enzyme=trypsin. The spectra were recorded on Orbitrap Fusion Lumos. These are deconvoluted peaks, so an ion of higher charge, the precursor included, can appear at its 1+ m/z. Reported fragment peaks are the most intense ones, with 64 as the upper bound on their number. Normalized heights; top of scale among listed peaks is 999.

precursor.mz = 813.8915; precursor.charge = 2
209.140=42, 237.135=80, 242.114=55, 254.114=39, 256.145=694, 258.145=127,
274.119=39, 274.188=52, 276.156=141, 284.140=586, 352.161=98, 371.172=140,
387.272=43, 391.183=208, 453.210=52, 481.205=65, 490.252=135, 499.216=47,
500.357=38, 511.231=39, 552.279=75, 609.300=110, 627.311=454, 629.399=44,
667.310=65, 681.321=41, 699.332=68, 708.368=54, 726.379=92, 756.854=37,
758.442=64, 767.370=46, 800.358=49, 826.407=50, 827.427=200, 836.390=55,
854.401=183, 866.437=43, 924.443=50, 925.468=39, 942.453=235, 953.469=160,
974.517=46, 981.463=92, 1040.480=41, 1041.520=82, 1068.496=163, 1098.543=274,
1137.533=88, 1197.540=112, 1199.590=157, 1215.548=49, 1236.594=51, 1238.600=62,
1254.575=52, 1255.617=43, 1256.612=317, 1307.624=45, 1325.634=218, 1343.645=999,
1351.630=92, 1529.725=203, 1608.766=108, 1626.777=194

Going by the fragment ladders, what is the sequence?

Converting the precursor at m/z 813.8915 (2+) to neutral mass gives 1625.768 Da.

Series: y; read from: C-terminus; start: water plus a proton (19.018):
y2 276.156: +257.138 = maybe E + K, or R + T; order not shown
y3 391.183: +115.027 = D
y4 490.252: +99.069 = V
y5 627.311: +137.059 = H
y6 726.379: +99.068 = V
y7 827.427: +101.048 = T
y8 942.453: +115.026 = D
y9 1041.520: +99.067 = V
y10 1098.543: +57.023 = G
y11 1199.590: +101.047 = T
y12 1256.612: +57.022 = G
y13 1343.645: +87.033 = S
y14 1529.725: +186.080 = W
Final y -> MH+: 97.05 = P

The b ions, taken from the N-terminus, build up from a proton (1.007):
b2 284.140: +283.133 = maybe P + W; order not shown
b3 371.172: +87.032 = S
b? 800.358: +429.186 = unidentified residues
b? 1137.533: +337.175 = unidentified residues
b? 1236.594: +99.061 = V
b? 1351.630: +115.036 = D
Remainder from the last b ion to MH+ minus water: 257.14 = maybe A + W, or E + K, or R + T; order not shown

The steps fix PWSGTGVDTVHVD(257.138 Da), where a mass stands for residues that they leave open.

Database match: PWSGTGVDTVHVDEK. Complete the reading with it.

257.138: EK, 257.138 by calculation
Total: 1625.769 Da calculated, 1625.768 Da from the precursor.

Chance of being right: 99%
Ion assignments: 209.140 internal VH-28, 237.135 internal VH, 256.145 a2, 258.145 y2-18, 274.119 internal WS, 276.156 y2, 284.140 b2, 352.161 internal HVD, 371.172 b3, 391.183 y3, 453.210 internal DTVH, 481.205 internal HVDE, 490.252 y4, 511.231 b5-18, 609.300 y5-18, 627.311 y5, 708.368 y6-18, 726.379 y6, 756.854 y14-17(2+), 800.358 b8, 827.427 y7, 924.443 y8-18, 942.453 y8, 1041.520 y9, 1098.543 y10, 1137.533 b11, 1199.590 y11, 1236.594 b12, 1238.600 y12-18, 1256.612 y12, 1325.634 y13-18, 1343.645 y13, 1351.630 b13, 1529.725 y14, 1626.777 parent